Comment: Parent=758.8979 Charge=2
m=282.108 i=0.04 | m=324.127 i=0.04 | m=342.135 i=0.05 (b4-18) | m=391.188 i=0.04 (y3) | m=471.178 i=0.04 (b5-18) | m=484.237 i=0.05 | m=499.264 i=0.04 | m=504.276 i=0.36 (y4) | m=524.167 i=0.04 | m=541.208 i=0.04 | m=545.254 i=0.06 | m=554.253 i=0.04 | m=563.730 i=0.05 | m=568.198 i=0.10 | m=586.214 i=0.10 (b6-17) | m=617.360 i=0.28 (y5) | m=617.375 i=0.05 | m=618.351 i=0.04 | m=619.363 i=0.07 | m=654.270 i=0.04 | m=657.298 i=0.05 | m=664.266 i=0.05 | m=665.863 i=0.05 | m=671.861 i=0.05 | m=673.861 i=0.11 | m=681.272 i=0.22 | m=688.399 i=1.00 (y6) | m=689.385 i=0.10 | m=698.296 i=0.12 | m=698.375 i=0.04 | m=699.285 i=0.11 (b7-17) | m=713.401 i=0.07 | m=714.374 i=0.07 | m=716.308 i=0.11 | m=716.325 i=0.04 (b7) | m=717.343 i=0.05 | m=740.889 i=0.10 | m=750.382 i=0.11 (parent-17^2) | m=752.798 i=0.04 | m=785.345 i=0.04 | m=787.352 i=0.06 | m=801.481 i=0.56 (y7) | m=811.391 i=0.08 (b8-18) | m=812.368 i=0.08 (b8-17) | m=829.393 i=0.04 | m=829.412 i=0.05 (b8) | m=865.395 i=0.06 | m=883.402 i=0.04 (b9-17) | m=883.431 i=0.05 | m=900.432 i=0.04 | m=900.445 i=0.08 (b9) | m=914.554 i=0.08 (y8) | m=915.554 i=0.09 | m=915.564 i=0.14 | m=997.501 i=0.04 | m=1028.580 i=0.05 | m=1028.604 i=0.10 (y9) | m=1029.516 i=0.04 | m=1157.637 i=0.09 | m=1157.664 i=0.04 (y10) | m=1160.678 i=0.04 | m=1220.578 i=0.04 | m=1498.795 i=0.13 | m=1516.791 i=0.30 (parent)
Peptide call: GNTSENLIALLESR [near certain]
Chemical formula: C63H109N19O24 | Precursor error: -5.3 ppm | Cleavages seen: 8 of 13 | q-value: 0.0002 | Taxon: Caulobacter vibrioides

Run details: Sample from Caulobacter vibrioides. Sample conditions: material: whole cells (total protein fraction). Enzyme used for proteolysis: trypsin. Measured on timsTOF Pro.